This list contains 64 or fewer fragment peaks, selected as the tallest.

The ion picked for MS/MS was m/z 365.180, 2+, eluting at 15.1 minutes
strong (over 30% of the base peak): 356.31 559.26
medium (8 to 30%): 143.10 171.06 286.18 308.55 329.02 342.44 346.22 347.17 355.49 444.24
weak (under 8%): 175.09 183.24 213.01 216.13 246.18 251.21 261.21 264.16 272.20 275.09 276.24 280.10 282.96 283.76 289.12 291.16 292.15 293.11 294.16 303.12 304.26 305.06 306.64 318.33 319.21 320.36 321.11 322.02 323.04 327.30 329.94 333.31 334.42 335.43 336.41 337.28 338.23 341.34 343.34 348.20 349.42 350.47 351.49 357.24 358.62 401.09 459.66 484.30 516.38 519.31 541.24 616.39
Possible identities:
- GLDDGPR | very high
PTMs: none
Elemental formula: C29H48N10O12
Matched intensity: 52%
Cleavages seen: 5 of 6
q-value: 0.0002
Precursor neutral mass: 728.345 Da
Stretches of unproven order: G1-L2
Assigned peaks: y1 175.09; y2 272.20; y3 329.02; y4 444.24; y5 559.26; b2 171.06; b3 286.18; b4 401.09; y5-H2O 541.24; a2 143.10; prec-H2O^2 356.31

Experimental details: Organism(s): Haloferax volcanii. The sample: strain: H66; genotype: wild type; material: cells; extract: cytosolic fraction; medium: Hv-Ca medium with uracil; time: exponential phase (OD650 0.6-0.74). Protease for the digest: trypsin. Instrument: LTQ Orbitrap Velos; fragmentation: CID. Fragment m/z values are accurate only to about 0.5.